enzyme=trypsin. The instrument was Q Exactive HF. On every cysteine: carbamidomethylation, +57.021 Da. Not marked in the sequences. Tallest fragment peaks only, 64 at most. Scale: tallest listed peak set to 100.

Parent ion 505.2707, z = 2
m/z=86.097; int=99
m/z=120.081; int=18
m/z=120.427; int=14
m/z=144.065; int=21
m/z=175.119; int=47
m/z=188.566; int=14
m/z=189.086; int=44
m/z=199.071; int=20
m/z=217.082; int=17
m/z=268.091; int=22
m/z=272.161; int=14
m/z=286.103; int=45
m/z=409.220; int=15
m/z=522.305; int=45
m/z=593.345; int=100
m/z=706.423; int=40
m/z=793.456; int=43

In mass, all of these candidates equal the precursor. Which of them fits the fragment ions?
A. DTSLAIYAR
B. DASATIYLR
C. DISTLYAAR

The answer is A, DTSLAIYAR. b and y ions with a match: 7 for A, 1 for B and 2 for C.

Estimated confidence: 0.99
What each peak is: 175.119 y1, 409.220 y3, 522.305 y4, 593.345 y5, 706.423 y6, 793.456 y7, 217.082 b2, 199.071 b2-H2O, 286.103 b3-H2O, 189.086 a2, 272.161 SLA internal, 86.097 immonium L/I